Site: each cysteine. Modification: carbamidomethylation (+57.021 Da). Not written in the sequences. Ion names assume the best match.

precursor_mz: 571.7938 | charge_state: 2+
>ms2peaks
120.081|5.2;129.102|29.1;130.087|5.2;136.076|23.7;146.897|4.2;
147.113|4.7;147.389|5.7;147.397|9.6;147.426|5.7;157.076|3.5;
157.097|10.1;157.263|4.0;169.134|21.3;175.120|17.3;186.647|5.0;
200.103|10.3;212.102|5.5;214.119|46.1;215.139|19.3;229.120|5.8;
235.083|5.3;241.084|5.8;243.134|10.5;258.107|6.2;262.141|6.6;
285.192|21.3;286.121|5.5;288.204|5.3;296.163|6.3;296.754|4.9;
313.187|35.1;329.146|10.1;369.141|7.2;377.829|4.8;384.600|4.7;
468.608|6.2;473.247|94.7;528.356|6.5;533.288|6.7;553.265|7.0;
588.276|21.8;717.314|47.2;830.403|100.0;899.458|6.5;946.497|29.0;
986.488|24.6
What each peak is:
* 830.403 = y7
* 473.247 = y4
* 717.314 = y6
* 214.119 = b2
* 313.187 = b3
* 129.102 = a1
* 986.488 = y9
* 588.276 = y5
* 285.192 = a3
* 215.139 = int. IE-CO
* 175.120 = y1
* 243.134 = int. IE
* 157.097 = b1
Possible identities:
#1 (carb)-LGVIEDPSNR | highly likely, 90%
PTMs: carbamylation on the N-terminus; Backbone bonds with an ion: 7 of 9; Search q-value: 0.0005

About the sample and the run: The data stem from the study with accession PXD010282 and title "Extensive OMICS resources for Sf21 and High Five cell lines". Organisms in this study: Spodoptera frugiperda and Trichoplusia ni. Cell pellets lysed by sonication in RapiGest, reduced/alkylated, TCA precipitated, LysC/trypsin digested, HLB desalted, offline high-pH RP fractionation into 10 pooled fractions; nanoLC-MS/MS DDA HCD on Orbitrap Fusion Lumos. Sample conditions: strain: High Five; material: cells; extract: tryptic peptides, high pH reversed-phase prefractionated; method: MaxQuant Andromeda peak list, HCD FTMS. Protease used: trypsin. Fragments with a clear isotope pattern were recalculated as singly charged ions.